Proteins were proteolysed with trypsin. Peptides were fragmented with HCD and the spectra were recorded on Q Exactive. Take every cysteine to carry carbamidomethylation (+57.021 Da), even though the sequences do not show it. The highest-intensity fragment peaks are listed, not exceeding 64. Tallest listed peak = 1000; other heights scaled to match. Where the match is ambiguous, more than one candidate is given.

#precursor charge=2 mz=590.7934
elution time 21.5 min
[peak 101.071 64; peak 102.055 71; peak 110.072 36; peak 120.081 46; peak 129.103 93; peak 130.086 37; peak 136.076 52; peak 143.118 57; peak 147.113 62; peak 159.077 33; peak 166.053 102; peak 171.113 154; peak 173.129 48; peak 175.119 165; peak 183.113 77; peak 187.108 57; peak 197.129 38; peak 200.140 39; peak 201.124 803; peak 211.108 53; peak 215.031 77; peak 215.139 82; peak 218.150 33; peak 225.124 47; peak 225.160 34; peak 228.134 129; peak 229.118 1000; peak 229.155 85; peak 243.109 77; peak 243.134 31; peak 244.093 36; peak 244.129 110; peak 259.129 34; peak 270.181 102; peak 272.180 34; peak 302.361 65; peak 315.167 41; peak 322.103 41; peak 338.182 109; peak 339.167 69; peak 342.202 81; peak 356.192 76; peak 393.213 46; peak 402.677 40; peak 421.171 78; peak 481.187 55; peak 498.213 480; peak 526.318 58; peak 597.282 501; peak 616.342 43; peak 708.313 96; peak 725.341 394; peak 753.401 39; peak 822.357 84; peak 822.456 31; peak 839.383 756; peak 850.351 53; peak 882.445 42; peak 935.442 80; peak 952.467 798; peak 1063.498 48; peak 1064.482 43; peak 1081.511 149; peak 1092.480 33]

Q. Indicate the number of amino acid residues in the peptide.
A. It contains 9 residues.

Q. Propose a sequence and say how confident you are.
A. VELNQVCYR
Confidence: 0.99

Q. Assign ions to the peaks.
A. 101.071 (imm Q); 102.055 (imm E); 136.076 (imm Y); 175.119 (y1); 200.140 (LN-CO internal); 201.124 (a2); 211.108 (b2-H2O); 215.139 (EL-CO internal); 225.124 (EL-H2O internal); 228.134 (LN internal); 229.118 (b2); 243.109 (NQ internal); 243.134 (EL internal); 338.182 (y2); 342.202 (b3); 356.192 (LNQ internal); 481.187 (y3-NH3); 498.213 (y3); 597.282 (y4); 708.313 (y5-NH3); 725.341 (y5); 822.357 (y6-NH3); 839.383 (y6); 935.442 (y7-NH3); 952.467 (y7); 1063.498 (y8-H2O); 1064.482 (y8-NH3); 1081.511 (y8)